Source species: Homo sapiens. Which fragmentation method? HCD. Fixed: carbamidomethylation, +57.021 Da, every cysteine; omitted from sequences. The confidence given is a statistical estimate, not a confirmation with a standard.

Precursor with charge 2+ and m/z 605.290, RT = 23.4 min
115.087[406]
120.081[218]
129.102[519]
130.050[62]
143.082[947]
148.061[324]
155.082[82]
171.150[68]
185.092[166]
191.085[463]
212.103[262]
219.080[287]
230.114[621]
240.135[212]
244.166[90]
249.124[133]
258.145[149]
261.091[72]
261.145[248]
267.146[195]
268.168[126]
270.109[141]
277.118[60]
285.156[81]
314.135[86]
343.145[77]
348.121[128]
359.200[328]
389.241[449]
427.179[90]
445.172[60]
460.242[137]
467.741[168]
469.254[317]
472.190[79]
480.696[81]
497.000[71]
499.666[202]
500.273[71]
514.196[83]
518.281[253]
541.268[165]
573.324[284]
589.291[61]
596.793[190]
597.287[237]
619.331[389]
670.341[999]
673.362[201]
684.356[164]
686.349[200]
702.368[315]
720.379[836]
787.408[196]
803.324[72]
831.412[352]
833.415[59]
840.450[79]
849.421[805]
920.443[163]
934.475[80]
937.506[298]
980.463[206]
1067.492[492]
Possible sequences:
  AASMETTEKLE (confidence 0.99)
Mods: none
Protein match: Testis-expressed protein 13A (TEX13A, Q9BXU3)
Residues the ladder does not order: none
Peak assignments: 115.087 a2, 130.050 y1-H2O, 143.082 b2, 148.061 y1, 191.085 internal-SM-CO, 212.103 b3-H2O, 219.080 internal-SM, 230.114 b3, 240.135 internal-EK-H2O, 258.145 internal-EK, 261.091 internal-ME, 261.145 y2, 343.145 b4-H2O, 348.121 internal-SME, 389.241 y3, 460.242 internal-TTEK, 472.190 b5-H2O, 500.273 y4-H2O, 518.281 y4, 619.331 y5, 702.368 y6-H2O, 720.379 y6, 803.324 b8-H2O, 831.412 y7-H2O, 849.421 y7, 980.463 y8, 1067.492 y9